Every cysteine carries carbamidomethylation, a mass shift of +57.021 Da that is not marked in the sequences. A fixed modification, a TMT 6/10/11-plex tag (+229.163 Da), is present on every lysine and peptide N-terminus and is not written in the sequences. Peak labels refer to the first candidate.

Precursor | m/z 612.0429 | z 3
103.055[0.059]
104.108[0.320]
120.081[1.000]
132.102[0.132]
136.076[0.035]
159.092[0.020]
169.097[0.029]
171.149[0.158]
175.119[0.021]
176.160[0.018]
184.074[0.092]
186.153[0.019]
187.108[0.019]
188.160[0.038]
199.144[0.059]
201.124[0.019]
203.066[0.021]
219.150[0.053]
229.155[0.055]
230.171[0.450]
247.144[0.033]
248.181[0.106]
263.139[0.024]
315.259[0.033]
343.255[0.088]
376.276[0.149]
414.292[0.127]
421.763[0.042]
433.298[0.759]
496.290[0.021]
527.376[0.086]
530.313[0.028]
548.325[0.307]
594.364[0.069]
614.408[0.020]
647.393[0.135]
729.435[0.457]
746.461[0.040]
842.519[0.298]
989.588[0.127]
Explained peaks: 376.28: y1 +K; 433.30: y2 +G; 548.33: y3 +D; 647.39: y4 +V; 746.46: y5 +V; 343.26: b1 +I; 414.29: b2 +A; 527.38: b3 +L; 614.41: b4 +S; 729.44: b5 +D; 842.52: b6 +I; 989.59: b7 +F; 530.31: y3-H2O; 315.26: a1; 171.15: VV-CO internal; 199.14: VV internal; 201.12: LS internal; 203.07: SD internal; 219.15: FV-CO internal; 247.14: FV internal; 120.08: imm. F; 230.17: whole tag
Best hit: IALSDIFVVVDGK
Match probability: 0.99
PTMs: only the fixed ones; Theoretical neutral mass: 1833.1017 Da; Error: +2.8 ppm; Share of listed intensity explained: 80%; Observed mass: 1833.107 Da; Residues the ladder does not order: none

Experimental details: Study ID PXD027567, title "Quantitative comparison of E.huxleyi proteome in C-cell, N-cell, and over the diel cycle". Organism: Emiliania huxleyi. Proteins were subjected to digestion with trypsin. Instrument: Q Exactive HF; fragmentation: HCD.